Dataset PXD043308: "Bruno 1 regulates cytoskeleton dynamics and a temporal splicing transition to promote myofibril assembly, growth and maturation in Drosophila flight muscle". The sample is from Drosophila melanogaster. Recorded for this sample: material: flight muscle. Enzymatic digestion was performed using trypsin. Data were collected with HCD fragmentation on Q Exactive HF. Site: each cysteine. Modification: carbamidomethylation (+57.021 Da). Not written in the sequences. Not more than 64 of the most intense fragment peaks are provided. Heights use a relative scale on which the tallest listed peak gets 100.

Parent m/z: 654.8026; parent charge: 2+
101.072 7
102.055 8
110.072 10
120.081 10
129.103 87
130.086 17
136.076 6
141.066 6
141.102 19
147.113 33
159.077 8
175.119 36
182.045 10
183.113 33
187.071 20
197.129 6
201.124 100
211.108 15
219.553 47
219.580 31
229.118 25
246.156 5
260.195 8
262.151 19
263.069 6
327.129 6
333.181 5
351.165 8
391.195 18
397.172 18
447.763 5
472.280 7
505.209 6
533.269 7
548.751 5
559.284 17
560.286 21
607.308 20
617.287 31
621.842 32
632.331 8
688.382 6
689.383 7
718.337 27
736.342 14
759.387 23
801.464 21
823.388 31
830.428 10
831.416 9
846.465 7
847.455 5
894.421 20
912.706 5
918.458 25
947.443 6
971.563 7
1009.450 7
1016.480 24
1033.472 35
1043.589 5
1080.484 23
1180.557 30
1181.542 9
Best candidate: EVADASEAM(+15.99)LEK
Confidence: 0.99
Modifications: oxidation on M9
Molecular formula: C53H89N13O23S
Calculated mass: 1307.5915 Da
Intensity explained: 42%
Cleavages seen: 7 of 11
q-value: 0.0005
From protein: Glycylpeptide N-tetradecanoyltransferase (Nmt, O61613)
Taxon: Drosophila melanogaster
Fragment ions: 102.055 [a1]; 129.103 [y1-H2O]; 130.086 [y1-NH3]; 147.113 [y1]; 201.124 [a2]; 211.108 [b2-H2O]; 229.118 [b2]; 397.172 [b4-H2O]; 607.308 [y5]; 718.337 [y6-H2O]; 736.342 [y6]; 759.387 [y7-CH4SO]; 823.388 [y7]; 830.428 [y8-CH4SO]; 894.421 [y8]; 1009.450 [y9]; 1080.484 [y10]
Apparently also in the isolation window: KFDSLTPEESR [z=2] - 175.119 [y1]; 262.151 [y2]; 391.195 [b3]; 617.287 [y5]; 831.416 [y7]; 918.458 [b8]; 1033.472 [y9]